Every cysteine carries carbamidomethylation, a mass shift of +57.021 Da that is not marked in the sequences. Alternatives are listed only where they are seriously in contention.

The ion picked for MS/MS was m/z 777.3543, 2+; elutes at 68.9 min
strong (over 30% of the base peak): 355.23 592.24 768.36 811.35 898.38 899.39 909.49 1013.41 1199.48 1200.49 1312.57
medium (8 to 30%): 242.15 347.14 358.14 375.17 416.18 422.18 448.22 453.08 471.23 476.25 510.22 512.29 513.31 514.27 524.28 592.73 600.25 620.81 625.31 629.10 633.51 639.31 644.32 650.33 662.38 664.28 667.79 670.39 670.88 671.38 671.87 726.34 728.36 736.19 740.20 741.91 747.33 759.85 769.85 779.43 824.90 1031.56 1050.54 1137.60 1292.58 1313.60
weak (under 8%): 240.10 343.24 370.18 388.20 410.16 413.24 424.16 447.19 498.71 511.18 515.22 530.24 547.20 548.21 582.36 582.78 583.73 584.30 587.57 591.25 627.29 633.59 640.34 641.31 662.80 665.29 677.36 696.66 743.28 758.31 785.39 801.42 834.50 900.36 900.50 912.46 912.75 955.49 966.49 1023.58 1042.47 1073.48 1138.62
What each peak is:
ion	m/z
y3 +WDK	448.22
y5 +SE	664.28
y6 +F	811.35
y7 +S	898.38
y8 +D	1013.41
y9 +W	1199.48
y9^2	600.25
y10 +L	1312.57
b2 +QL	242.15
b3 +L	355.23
b10	1292.58
b4-NH3	524.28
b5-NH3	639.31
b6-NH3	726.34
precursor-H2O^2	768.36
y9 13C	1200.49
Possible identities:
  QLLWDSFSEWDK, 0.99
PTMs: none
Formula: C73H100N16O22
Monoisotopic mass: 1552.7198 Da
Matched intensity: 40%
Order not fixed by the main ion series: Q1-L2, S8-E9, D11-K12

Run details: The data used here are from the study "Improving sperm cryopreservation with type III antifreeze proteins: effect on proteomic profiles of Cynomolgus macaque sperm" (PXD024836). Enzymatic digestion was performed using trypsin. MS used: timsTOF Pro.